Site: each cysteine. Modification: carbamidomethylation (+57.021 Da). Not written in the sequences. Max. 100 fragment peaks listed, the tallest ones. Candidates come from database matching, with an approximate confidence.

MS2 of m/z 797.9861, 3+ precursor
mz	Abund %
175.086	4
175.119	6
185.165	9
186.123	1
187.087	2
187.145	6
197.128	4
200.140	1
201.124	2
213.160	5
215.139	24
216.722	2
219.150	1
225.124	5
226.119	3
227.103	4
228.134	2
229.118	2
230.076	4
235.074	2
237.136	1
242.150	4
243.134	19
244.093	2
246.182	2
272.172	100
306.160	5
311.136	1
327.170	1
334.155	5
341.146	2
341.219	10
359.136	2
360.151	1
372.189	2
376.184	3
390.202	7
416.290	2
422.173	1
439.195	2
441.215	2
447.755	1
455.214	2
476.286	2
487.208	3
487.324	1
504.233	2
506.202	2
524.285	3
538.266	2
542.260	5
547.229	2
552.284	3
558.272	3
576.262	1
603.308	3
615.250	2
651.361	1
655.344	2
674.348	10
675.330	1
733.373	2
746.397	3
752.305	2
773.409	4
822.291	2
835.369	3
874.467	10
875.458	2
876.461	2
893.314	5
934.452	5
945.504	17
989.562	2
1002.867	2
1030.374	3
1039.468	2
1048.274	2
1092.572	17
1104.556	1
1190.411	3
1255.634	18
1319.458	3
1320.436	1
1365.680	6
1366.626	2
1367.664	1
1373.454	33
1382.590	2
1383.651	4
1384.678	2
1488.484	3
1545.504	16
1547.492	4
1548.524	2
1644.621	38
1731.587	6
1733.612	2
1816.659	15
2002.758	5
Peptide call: ELFWGDPEVECHACDCDPR [confident, 99%]
PTMs: only the fixed ones | Elemental formula: C100H142N28O35S3 | Theoretical neutral mass: 2390.9355 Da | Explained intensity: 47% | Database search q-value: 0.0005 | Taxon: Danio rerio | Precursor neutral mass: 2390.936 Da | Stretches of unproven order: E1-L2, G5-D6, P7-V9, C14-D15, C16-D17
Assigned peaks:
mz,ion
175.12,y1
201.12,internal EV-CO
215.14,a2
225.12,b2-H2O
227.10,internal PE
229.12,internal EV
243.13,b2
272.17,y2
306.16,internal FW-CO
334.16,internal FW
359.14,internal WGD
372.19,b3-H2O
390.20,b3
455.21,internal PEVE
506.20,internal FWGD
547.23,y4
558.27,b4-H2O
752.31,internal PEVECH
822.29,y6
893.31,y7
1030.37,y8
1190.41,y9
1319.46,y10
1644.62,y13
1816.66,y15
2002.76,y16

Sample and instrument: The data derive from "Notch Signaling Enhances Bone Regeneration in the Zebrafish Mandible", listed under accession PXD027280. The specimen is from Danio rerio. Sample details: material: regenerating mandible tissue. Protein cleavage by trypsin. The measurements were made on Q Exactive HF. Charge deconvolution was applied to those fragments whose charge was readable.